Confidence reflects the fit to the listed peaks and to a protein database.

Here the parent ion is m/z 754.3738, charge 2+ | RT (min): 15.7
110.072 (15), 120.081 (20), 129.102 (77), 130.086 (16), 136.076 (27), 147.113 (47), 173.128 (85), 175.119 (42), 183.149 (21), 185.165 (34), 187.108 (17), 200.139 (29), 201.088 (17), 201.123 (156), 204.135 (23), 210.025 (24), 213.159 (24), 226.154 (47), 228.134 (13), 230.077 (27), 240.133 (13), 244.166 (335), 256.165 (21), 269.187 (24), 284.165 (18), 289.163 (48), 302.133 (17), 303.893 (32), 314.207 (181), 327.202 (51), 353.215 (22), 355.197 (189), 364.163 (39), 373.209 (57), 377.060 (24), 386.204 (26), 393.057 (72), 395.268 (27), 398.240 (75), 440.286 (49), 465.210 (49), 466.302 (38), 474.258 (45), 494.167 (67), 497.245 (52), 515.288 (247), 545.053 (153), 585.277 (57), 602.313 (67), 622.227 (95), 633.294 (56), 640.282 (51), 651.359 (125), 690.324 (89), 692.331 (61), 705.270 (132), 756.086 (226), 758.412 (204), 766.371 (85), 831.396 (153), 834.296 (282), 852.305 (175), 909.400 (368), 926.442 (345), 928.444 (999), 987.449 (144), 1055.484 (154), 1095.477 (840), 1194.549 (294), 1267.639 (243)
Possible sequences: {"SLLVADC[Trioxidation]RQTEPK": 0.90}
Calculated monoisotopic mass: 1506.7348 Da; Mass error: -1.2 ppm; Explained intensity: 39%; Backbone bonds with an ion: 10 of 12; Neutral mass: 1506.733 Da; Residues whose order the peaks leave open: S1-L2, A5-D6
Ion assignments:
147.113  y1
244.166  y2
373.209  y3
474.258  y4
602.313  y5
758.412  y6
909.400  y7
1095.477  y9
1194.549  y10
201.123  b2
314.207  b3
129.102  y1-H2O
130.086  y1-NH3
226.154  y2-H2O
355.197  y3-H2O
395.268  b4-H2O
466.302  b5-H2O
173.128  a2
494.167  internal ADC[Trioxidation]R

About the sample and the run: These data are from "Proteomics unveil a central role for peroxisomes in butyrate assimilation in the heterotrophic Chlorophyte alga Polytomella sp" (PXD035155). Sample source (organism): Polytomella sp. SAG 198.80. Sample details: strain: SAG 198.80; material: cells; medium: HBP medium with butyrate (1 gC/L); time: exponential growth phase. Protease used: trypsin. The peptides were measured on Q Exactive HF.